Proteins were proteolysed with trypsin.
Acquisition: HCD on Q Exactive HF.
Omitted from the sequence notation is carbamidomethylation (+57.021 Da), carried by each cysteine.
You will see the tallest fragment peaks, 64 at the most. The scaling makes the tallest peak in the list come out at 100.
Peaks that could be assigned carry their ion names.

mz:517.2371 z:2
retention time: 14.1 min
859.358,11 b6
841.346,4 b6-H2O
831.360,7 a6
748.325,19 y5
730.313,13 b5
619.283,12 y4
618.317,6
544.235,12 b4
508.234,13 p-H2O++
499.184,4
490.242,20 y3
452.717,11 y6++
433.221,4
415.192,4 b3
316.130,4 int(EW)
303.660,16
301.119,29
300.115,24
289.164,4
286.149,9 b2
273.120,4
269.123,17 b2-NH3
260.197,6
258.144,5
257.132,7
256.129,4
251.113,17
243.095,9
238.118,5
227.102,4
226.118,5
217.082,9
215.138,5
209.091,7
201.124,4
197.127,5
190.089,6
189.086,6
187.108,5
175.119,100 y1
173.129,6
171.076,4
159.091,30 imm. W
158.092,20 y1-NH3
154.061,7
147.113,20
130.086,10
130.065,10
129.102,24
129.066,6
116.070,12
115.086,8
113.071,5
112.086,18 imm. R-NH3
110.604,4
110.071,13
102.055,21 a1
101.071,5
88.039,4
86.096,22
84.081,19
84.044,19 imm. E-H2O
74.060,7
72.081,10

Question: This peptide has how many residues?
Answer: 7 amino acid residues.

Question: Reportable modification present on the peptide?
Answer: Negative.

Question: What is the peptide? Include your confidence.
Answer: EREEWER 0.99

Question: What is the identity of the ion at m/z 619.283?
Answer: The peak at m/z 619.283 is y4: the last 4 residues (EWER), charge 1+.

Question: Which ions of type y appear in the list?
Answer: y1, y3, y4, y5 and y6.

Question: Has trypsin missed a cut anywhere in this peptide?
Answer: Missed after R2; count 1.